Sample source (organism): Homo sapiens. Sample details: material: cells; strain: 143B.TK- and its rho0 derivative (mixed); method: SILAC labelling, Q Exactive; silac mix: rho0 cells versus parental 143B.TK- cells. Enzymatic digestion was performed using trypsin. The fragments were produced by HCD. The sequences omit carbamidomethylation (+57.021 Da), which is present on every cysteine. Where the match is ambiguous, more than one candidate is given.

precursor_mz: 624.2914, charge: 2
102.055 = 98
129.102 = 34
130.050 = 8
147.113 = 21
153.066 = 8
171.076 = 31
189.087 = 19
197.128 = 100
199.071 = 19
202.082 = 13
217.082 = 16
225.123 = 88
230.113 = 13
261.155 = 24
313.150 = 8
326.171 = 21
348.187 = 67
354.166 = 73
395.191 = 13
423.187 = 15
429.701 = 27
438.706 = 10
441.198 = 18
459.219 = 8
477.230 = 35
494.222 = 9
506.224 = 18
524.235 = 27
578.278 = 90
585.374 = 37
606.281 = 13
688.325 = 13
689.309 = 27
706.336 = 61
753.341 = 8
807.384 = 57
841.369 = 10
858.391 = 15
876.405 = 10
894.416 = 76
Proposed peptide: [-17.0265]-QLESTQTESNK (prob. 0.99)
Mods: cyclisation to pyroglutamate on the N-terminus; Chemical formula: C50H82N14O23; Calculated mass: 1246.5677 Da; Precursor error: +0.4 ppm; Protein match: Kinesin-1 heavy chain (KIF5B, P33176); Protein positions: 610-620; Precursor neutral mass: 1246.568 Da; Stretches of unproven order: Q1-L2
What each peak is:
y1: 147.11
y2: 261.16
y3: 348.19
y4: 477.23
y5: 578.28
y6: 706.34
y7: 807.38
y8: 894.42
b2: 225.12
b3: 354.17
b4: 441.20
y1-H2O: 129.10
y4-H2O: 459.22
y6-H2O: 688.33
y6-NH3: 689.31
y7-H2O 2+: 395.19
y8-H2O: 876.41
y8-H2O 2+: 438.71
b4-H2O: 423.19
b5-H2O: 524.24
b7-H2O: 753.34
a2: 197.13
a3: 326.17
internal ST-H2O: 171.08
internal ST: 189.09
internal ES-H2O: 199.07
internal SN: 202.08
internal ES: 217.08
internal TQ: 230.11
E immonium: 102.06